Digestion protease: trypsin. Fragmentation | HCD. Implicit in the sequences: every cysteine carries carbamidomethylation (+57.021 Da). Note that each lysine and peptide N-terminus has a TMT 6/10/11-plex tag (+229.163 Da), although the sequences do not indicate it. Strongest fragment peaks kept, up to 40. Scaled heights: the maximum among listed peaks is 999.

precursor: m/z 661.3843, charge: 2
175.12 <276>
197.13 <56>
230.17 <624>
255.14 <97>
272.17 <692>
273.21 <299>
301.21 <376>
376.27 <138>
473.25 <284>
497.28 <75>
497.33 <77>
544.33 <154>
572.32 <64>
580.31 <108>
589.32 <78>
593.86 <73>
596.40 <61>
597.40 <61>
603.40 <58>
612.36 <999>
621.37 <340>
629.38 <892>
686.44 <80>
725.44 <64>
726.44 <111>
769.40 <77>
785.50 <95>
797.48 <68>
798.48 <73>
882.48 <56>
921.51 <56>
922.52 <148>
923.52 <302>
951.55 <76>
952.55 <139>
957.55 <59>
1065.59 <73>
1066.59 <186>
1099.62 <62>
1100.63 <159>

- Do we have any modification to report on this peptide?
  The answer is yes: oxidation on M5.

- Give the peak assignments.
  376.27 is y1+, 603.40 is y3+, 301.21 is b1+, 473.25 is b3+, 572.32 is b4+, 686.44 is y4-CH4SO+, 785.50 is y5-CH4SO+, 957.55 is y7-CH4SO+, 769.40 is b6-CH4SO+, 882.48 is b7-CH4SO+, 273.21 is a1+, 544.33 is a4+, 629.38 is parent-CH4SO++, 230.17 is whole tag

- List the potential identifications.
  AGDVM(+15.99)NIK
Conf.: secure

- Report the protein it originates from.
  Uncharacterized protein (CHLRE_18g750047v5, A0A2K3CNK7), residues 3766 to 3773 (shared; other genes: 3).

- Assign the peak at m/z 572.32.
  That peak, m/z 572.32, is b4+: the first 4 residues (AGDV), charge 1+.

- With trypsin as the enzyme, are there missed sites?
  None.